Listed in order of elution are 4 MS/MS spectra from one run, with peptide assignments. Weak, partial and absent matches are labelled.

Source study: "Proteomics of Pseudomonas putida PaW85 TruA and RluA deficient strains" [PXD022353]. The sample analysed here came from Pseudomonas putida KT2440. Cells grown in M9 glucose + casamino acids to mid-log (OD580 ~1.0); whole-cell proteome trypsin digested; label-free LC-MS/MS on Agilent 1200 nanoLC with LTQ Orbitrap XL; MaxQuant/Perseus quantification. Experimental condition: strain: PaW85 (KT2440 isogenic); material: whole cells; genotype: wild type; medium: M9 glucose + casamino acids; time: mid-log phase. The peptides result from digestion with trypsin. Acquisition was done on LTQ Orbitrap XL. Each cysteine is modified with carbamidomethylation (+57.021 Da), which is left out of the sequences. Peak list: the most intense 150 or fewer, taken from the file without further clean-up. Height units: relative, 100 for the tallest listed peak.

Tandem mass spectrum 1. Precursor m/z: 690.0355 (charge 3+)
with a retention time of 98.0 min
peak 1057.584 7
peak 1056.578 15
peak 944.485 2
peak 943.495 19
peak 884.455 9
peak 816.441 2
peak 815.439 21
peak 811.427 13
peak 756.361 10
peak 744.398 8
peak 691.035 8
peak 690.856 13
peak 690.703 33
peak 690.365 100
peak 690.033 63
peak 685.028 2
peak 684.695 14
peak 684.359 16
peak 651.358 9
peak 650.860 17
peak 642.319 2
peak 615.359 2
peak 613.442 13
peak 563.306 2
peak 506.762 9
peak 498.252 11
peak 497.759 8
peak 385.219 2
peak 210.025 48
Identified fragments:
615.359  y5
744.398  y6 +E
815.439  y7 +A
943.495  y8 +Q
1056.578  y9 +L
385.219  b3 +RLD
642.319  b5 +EQ
756.361  b6 +N
884.455  b7 +K
506.762  b8^2 +Q
563.306  b9^2 +L
497.759  b8-H2O^2
498.252  b8-NH3^2
684.359  prec-NH3^3
690.033  prec^3
684.695  prec-NH3^3 M+1
685.028  prec-NH3^3 M+2
690.365  prec^3 M+1
690.703  prec^3 M+2
691.035  prec^3 M+3
816.441  y7 M+1
1057.584  y9 M+1
Likeliest peptide: RLDEQNKQLQAELQQAR
Reliability: 99%

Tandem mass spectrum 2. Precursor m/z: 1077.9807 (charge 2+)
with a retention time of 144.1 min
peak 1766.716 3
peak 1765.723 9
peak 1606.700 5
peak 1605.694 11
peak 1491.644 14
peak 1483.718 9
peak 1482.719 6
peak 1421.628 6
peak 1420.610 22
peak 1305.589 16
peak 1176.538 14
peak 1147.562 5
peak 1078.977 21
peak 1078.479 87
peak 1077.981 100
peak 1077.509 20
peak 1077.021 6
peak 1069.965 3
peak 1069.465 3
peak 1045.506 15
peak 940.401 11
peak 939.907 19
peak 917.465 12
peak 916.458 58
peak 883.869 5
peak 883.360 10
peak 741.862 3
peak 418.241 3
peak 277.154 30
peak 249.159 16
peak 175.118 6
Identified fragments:
175.118  y1 +R
418.241  y3 +KD
916.458  y7
1045.506  y8 +E
1176.538  y9 +M
1305.589  y10 +E
1420.610  y11 +D
1491.644  y12 +A
1605.694  y13 +N
1765.723  y14 +C
883.360  y14^2
939.907  y15^2 +L
277.154  b2 +YL
249.159  a2
1069.465  prec-NH3^2
1077.981  prec^2
883.869  y14^2 M+1
917.465  y7 M+1
940.401  y15^2 M+1
1069.965  prec-NH3^2 M+1
1078.479  prec^2 M+1
1078.977  prec^2 M+2
1606.700  y13 M+1
1766.716  y14 M+1
Likeliest peptide: YLLCNADEMEPNTWKDR
Reliability: 99%

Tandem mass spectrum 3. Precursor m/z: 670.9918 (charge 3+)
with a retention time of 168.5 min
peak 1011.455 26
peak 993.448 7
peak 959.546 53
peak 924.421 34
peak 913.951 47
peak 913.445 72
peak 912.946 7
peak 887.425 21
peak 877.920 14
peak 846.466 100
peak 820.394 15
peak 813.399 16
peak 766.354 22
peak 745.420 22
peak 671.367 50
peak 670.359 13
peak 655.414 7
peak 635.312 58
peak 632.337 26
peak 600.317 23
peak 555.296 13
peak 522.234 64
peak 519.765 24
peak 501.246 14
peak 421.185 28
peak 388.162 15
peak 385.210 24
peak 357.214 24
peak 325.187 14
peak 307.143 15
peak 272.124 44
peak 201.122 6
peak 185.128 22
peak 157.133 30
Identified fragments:
307.143  y2 +CK
421.185  y3 +N
522.234  y4 +T
635.312  y5 +L
766.354  y6 +M
924.421  y8 +GT
1011.455  y9 +S
388.162  b4
501.246  b5 +I
600.317  b6 +V
887.425  b9 +ATD
993.448  y9-H2O
Likeliest peptide: MGAQIVATDLSGTMLTNCK
Reliability: 99%

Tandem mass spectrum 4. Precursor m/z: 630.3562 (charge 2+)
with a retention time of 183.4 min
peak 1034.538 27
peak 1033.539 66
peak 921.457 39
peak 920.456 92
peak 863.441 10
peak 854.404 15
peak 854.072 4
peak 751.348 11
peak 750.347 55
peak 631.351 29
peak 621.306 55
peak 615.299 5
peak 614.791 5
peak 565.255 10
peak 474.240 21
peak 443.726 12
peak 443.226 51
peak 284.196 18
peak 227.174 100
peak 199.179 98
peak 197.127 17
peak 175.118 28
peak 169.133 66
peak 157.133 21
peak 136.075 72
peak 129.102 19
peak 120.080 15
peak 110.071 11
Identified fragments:
175.118  y1 +R
474.240  y4 +GNQ
621.306  y5 +F
750.347  y6 +E
863.441  y7 +L
920.456  y8 +G
1033.539  y9 +L
227.174  b2 +LL
199.179  a2
284.196  internal-LLG
120.080  imm. F
751.348  y6 M+1
921.457  y8 M+1
1034.538  y9 M+1
Likeliest peptide: LLLGLEFGNQR
Reliability: 75%
Runners-up: LLIGLEFGNQR (prob. 25%)